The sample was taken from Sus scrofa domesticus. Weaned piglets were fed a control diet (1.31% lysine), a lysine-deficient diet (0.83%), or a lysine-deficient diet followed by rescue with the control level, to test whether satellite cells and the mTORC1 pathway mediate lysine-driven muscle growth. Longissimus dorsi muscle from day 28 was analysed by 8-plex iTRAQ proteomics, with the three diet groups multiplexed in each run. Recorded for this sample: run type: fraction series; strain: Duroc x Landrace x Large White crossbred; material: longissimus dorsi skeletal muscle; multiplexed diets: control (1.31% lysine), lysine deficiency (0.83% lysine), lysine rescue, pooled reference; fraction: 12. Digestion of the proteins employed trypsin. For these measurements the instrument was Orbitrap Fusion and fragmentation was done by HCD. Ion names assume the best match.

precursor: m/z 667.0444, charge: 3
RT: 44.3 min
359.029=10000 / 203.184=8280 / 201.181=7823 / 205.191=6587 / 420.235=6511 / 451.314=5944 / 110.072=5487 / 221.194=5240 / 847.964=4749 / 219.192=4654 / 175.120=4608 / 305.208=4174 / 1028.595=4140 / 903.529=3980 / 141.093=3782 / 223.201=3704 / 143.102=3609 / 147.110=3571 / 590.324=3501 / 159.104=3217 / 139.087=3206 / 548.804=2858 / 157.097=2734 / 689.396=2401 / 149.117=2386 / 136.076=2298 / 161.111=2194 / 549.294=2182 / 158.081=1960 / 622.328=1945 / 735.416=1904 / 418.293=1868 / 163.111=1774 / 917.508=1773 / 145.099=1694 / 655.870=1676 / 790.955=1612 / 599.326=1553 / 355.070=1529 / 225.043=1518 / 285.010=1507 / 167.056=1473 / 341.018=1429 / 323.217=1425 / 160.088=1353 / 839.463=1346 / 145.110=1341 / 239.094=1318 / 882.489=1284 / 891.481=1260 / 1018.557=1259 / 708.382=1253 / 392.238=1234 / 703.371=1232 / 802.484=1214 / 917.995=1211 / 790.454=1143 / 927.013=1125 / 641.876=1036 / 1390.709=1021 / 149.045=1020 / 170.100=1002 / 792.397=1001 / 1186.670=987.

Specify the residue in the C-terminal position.
Arginine [R].

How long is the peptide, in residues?
12 residues.

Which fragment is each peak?
y1+	175.120
a1+	392.238
b1+	420.235
b4++	548.804
y5+	590.324
b5++	599.326
b6++	655.870
y6+	689.396
y11++	790.454
y11++ 13C	790.955
y7+	802.484
y8+	903.529
y9+	1018.557

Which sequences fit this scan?
  [iTRAQ8plex]-DEK[iTRAQ8plex]DTLVSQLSR | 0.99

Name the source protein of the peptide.
Myosin-1 (MYH1, Q9TV61), residues 1296 to 1307 (shared; other genes: 4).